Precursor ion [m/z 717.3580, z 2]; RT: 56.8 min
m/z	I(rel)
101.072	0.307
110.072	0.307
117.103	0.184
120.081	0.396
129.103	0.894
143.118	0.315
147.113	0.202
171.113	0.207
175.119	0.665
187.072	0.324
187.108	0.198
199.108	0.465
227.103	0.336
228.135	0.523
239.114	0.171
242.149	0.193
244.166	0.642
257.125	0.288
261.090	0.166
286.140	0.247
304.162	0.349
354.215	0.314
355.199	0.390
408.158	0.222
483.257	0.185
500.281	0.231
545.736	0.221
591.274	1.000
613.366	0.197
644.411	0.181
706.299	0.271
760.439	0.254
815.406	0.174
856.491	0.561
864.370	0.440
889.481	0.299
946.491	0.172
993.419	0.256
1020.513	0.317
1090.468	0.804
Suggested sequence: ADVQMEFIQQPK, probability 0.99
PTMs: none; Calculated mass: 1432.7021 Da; Precursor mass error: -0.4 ppm; Share of listed intensity explained: 39%; Cleavages seen: 9 of 11; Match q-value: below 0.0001; Species: Felis catus; Observed mass: 1432.701 Da; Residues whose order the peaks leave open: A1-D2
Peaks accounted for: imm. Q at 101.072 | imm. F at 120.081 | y1-H2O at 129.103 | y1 at 147.113 | b2 at 187.072 | y2 at 244.166 | b3 at 286.140 | y3-H2O at 354.215 | y3-NH3 at 355.199 | internal MEF at 408.158 | y4-NH3 at 483.257 | y4 at 500.281 | y5 at 613.366 | y6 at 760.439 | y7 at 889.481 | y8 at 1020.513

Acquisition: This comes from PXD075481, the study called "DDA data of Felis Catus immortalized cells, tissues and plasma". This one is from Felis catus. Experimental condition: material: brain tissue; health: healthy. Proteins were digested with trypsin. Fragmentation by HCD; spectra measured on Q Exactive HF.